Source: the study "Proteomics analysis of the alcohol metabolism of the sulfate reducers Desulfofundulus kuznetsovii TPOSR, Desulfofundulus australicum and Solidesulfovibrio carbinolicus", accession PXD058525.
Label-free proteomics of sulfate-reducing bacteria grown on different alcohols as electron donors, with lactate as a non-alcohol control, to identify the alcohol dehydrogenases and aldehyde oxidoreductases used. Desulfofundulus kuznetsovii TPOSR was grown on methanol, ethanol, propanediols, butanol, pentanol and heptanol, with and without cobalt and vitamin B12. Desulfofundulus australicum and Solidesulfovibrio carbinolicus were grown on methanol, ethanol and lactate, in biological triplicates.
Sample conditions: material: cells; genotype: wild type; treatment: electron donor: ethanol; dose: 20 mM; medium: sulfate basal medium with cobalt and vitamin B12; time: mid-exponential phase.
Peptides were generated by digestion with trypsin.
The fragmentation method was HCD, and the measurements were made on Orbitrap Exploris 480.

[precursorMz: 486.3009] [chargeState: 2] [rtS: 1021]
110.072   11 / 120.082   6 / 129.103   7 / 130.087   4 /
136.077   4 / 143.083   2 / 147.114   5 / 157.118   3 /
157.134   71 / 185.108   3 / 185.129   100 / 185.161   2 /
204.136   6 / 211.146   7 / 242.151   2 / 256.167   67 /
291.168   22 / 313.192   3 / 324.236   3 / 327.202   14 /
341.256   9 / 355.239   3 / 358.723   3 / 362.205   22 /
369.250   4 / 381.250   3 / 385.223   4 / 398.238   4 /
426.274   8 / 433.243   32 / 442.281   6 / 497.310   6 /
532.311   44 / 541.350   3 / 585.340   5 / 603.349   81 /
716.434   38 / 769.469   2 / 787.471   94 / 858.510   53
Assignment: IAALAVAASGK, 0.99
Theoretical neutral mass: 970.5811 Da | Error: +6.3 ppm | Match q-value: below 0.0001 | From protein: 4Fe-4S ferredoxin (C3Y92_15350, A0A4P6HQR9) | Neutral mass: 970.587 Da
Interpreted peaks: 129.103 y1-H2O; 130.087 y1-NH3; 143.083 int. AA; 147.114 y1; 157.134 a2; 185.129 b2; 204.136 y2; 242.151 int. AVA; 256.167 b3; 291.168 y3; 327.202 int. AALA; 341.256 a4; 358.723 y8^2; 362.205 y4; 369.250 b4; 433.243 y5; 532.311 y6; 585.340 y7-H2O; 603.349 y7; 716.434 y8; 769.469 y9-H2O; 787.471 y9; 858.510 y10